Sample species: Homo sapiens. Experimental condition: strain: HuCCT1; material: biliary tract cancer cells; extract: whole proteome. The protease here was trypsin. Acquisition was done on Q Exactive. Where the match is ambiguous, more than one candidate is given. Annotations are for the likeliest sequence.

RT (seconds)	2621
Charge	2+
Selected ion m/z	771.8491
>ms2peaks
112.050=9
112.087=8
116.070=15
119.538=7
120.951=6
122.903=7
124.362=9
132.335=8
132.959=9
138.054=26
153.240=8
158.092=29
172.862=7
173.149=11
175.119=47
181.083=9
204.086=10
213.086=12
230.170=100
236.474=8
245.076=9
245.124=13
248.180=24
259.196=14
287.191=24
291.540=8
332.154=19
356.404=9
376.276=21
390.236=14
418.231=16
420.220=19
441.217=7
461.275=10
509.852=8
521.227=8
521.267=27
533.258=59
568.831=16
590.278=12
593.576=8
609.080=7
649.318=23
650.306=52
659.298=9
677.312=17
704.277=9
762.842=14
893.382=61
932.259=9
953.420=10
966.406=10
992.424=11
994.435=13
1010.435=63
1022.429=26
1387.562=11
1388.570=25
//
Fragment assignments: y1 175.119 | y4 420.220 | y5 521.267 | y6 650.306 | y9 953.420 | y10 1010.435 | b1 287.191 | b2 418.231 | b3 533.258 | b4 590.278 | b5 677.312 | b7 893.382 | b8 1022.429 | y1-NH3 158.092 | y2-NH3 245.124 | y3-NH3 332.154 | y10-H2O 992.424 | b5-H2O 659.298 | a1 259.196 | a2 390.236 | a5 649.318 | a8 994.435 | prec-H2O++ 762.842 | internal N(+0.98)E 245.076 | immonium R-NH3 112.087 | tag ion 230.170
Peptide matches:
1. (+229.16)-GMDGSTN(+0.98)ETASSR [99%]
Mods: a TMT 6/10/11-plex tag on the N-terminus and deamidation on N7
Mass error: +0.4 ppm
Intensity explained: 67%
Bond coverage: 9 of 12
Source protein: RRP15-like protein (RRP15, Q9Y3B9)
Location: 216-228
Organism: Homo sapiens
Observed mass: 1541.684 Da
Residues the ladder does not order: T6-N7, A10-S12